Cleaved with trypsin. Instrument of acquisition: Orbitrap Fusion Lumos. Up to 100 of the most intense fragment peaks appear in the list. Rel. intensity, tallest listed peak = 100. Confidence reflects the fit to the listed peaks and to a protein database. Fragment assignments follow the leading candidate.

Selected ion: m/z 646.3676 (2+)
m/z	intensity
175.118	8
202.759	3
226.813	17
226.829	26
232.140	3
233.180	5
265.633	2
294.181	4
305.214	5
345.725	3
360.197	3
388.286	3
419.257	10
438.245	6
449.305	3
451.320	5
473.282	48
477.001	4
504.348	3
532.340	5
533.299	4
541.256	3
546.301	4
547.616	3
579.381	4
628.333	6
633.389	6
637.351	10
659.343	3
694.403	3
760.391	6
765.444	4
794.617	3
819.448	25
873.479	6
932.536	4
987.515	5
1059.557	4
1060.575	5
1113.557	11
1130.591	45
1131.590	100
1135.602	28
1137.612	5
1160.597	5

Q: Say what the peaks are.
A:
y1+ +R 175.118
y2+ +G 232.140
y3+ +Q 360.197
y4+ +L 473.282
y6+ +AD 659.343
y7+ +T 760.391
y8+ +I 873.479
b1+ +(tmtpro)-N 419.257
b2+ +I 532.340
b3+ +T 633.389
b5+ +AD 819.448
b6+ +L 932.536
a2+ 504.348
cleaved tag 305.214

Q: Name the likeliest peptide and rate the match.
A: (tmtpro)-NITADLQGR
Confidence: 99%